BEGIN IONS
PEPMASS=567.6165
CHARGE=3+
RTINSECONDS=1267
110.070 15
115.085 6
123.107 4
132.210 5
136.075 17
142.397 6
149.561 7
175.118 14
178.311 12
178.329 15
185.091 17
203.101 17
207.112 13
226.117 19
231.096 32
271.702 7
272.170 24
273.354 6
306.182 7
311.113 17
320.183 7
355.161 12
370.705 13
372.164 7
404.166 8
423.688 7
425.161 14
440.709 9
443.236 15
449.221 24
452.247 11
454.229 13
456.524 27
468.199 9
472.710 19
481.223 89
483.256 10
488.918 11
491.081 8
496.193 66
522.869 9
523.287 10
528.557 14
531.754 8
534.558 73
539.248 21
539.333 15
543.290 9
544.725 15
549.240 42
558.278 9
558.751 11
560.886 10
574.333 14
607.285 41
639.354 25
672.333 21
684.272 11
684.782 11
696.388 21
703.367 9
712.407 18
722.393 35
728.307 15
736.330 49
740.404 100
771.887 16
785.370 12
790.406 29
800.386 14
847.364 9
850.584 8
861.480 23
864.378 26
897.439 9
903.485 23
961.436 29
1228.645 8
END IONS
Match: TGQRPVTPQEGEM[+15.9949]VR
Estimated probability: 99%
Next best: nothing close
Modifications: oxidation on M13; Theoretical neutral mass: 1699.8312 Da; Precursor mass error: -2.1 ppm; Observed mass: 1699.828 Da; Residues whose order the peaks leave open: Q3-R4, P5-V6, G11-V14
Explained peaks:
- y1, 175.118
- b6++, 320.183
- int. PQE, 355.161
- b7++, 370.705
- y7-H2O++, 423.688
- b4, 443.236
- y8-CH4SO++, 449.221
- y8-NH3++, 472.710
- y8++, 481.223
- b9++, 483.256
- int. PVTPQ, 523.287
- y9++, 531.754
- y5-CH4SO, 543.290
- y5, 607.285
- b6, 639.354
- y6-CH4SO, 672.333
- a7, 712.407
- b7-H2O, 722.393
- y6, 736.330
- b7, 740.404
- y13++, 771.887
- y14++, 800.386
- y7-NH3, 847.364
- y7, 864.378
- y8-CH4SO, 897.439
- y8, 961.436

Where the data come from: Organisms in this study: Yarrowia lipolytica and Rhodotorula toruloides. Sample details: strain: IFO0880; material: cells; method: label-free data-dependent acquisition, Orbitrap Fusion Lumos. Cleavage enzyme: trypsin. The technique used to fragment the peptides was HCD.